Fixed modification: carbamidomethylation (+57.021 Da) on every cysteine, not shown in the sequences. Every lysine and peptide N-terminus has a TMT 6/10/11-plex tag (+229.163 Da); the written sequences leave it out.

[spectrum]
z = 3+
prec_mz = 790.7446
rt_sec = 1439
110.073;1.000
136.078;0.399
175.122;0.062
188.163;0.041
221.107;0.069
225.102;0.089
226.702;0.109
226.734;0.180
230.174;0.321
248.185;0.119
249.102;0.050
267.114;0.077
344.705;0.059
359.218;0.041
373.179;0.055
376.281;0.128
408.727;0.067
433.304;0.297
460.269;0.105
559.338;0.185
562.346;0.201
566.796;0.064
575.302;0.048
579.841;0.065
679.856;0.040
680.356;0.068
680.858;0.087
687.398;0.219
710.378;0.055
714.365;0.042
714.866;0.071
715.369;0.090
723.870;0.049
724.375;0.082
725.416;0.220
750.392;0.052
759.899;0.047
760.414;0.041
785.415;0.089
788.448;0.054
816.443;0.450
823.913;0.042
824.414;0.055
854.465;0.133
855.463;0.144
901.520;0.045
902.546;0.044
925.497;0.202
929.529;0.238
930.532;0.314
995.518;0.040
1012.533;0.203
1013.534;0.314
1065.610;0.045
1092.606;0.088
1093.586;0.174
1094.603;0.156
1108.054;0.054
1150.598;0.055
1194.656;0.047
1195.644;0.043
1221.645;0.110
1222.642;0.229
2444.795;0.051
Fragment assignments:
110.073 imm(H)
816.443 b5
136.078 imm(Y)
230.174 intact tag
433.304 y2
929.529 b6
725.416 y4
687.398 b4
1012.533 y7
925.497 y6
562.346 y3
559.338 b3
855.463 y5 13C
854.465 y5
376.281 y1
1221.645 b8
460.269 b2
715.369 b10-NH3²⁺ 13C
225.102 internal HS
1092.606 b7
267.114 internal EH
714.866 b10-NH3²⁺
788.448 a5
249.102 internal EH-H2O
575.302 y8²⁺
714.365 b10-H2O²⁺
359.218 b1
679.856 b9²⁺
Top hit: ETVQELYEHSAEYEGK, 99%
PTMs: only the fixed ones
Theoretical neutral mass: 2369.1793 Da
Share of listed intensity explained: 62%
Cleavages seen: 15 of 15
Precursor neutral mass: 2369.212 Da
Order not shown by the fragments: none

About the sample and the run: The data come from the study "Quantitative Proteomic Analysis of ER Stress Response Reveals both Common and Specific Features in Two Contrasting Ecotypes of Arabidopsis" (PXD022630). The sample originates from Arabidopsis thaliana. Sample details: material: whole seedlings. Digestion protease: trypsin. For these measurements the instrument was Q Exactive and fragmentation was done by HCD.